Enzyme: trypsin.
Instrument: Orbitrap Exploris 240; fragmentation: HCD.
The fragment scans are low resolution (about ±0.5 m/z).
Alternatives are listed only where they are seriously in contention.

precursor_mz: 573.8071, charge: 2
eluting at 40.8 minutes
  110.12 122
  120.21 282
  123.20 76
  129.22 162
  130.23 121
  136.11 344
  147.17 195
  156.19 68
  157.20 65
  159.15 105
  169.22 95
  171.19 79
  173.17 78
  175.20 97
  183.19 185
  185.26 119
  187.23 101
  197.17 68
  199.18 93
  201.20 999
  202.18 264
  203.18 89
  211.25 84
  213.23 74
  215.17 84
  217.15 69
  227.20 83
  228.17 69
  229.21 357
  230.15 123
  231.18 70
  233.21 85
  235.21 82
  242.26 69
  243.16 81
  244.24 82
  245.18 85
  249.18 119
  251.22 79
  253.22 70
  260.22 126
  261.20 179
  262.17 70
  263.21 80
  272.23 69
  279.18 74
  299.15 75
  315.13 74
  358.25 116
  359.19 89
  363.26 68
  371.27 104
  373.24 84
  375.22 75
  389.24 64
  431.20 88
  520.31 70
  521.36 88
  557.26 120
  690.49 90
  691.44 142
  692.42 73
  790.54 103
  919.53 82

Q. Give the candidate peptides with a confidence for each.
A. DLEVGLMEIK [99%]

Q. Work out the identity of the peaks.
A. y1-H2O at 129.22, y1 at 147.17, a2 at 201.20, b2-H2O at 211.25, b2 at 229.21, y2-H2O at 242.26, y2-NH3 at 243.16, y2 at 260.22, b3 at 358.25, y3-H2O at 371.27, y3 at 389.24, y4 at 520.31, y6 at 690.49

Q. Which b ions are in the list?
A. b2 and b3.

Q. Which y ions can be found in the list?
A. y1, y2, y3, y4 and y6.